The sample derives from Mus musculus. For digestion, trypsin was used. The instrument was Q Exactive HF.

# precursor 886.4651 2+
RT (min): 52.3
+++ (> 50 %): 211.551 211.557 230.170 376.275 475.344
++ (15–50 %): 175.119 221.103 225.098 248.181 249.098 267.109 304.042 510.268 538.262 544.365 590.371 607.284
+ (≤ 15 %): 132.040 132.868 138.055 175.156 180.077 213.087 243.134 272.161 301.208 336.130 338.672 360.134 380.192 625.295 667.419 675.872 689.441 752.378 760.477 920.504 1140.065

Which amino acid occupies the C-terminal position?
That is lysine (K).

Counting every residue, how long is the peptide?
Residues: 14.

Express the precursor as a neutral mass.
1770.916 Da, where the mass equals 2 times (m/z − 1.00728).

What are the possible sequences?
SALEHSVQC[Carbamidomethyl]AVDVK[TMT6plex] [high, 99%]

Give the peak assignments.
230.17: intact tag
272.16: b3+
360.13: internal QC[Carbamidomethyl]A
376.28: y1+
380.19: internal LEH
475.34: y2+
510.27: a5+
538.26: b5+
590.37: y3+
607.28: b6-H2O+
625.30: b6+
689.44: y4+
760.48: y5+
920.50: y6+

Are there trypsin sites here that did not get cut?
Zero.

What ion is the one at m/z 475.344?
mz=475.344; ion=y2+; description=the last 2 residues (VK), charge 1+

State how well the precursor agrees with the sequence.
The error is +1.1 ppm, given a calculated m/z of 886.4641.

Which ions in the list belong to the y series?
y1, y2, y3, y4, y5 and y6.